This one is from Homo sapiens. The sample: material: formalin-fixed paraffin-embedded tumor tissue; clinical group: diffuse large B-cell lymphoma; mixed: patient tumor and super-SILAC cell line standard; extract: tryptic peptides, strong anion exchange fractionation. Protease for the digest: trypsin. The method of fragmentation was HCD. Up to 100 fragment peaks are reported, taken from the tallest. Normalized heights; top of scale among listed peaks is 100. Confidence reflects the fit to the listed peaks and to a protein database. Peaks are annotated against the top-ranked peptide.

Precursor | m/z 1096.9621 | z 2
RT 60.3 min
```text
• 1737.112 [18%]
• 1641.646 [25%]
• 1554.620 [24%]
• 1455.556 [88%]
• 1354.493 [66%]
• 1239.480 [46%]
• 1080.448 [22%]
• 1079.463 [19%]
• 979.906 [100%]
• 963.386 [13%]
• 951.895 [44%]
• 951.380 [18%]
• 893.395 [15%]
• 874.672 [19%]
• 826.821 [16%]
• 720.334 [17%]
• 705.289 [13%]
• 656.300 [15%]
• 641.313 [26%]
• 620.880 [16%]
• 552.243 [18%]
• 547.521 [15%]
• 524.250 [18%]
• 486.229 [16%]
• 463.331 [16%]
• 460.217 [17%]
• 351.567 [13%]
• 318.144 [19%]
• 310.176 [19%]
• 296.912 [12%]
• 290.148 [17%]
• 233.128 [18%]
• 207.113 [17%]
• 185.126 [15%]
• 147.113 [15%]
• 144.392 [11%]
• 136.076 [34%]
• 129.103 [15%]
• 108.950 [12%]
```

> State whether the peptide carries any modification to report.
Reportable modification: yes; deamidation on N9 and carbamidomethylation on C10.

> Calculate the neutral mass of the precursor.
2191.910 Da, from (m/z − 1.00728) × 2.

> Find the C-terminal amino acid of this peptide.
Lysine, K.

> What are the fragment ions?
147.113 [y1], 310.176 [y2], 641.313 [y5], 893.395 [y7], 1079.463 [y9], 1239.480 [y10], 1354.493 [y11], 1455.556 [y12], 1554.620 [y13], 1641.646 [y14], 951.380 [y16 2+], 979.906 [y17 2+], 552.243 [b5], 129.103 [y1-H2O], 720.334 [b7-H2O], 207.113 [a2], 524.250 [a5], 318.144 [int(YGP)], 136.076 [Imm-Y]

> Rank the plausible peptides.
AYGPYSVTN(deam)C(cam)GEHDTTEYK
How sure: 99%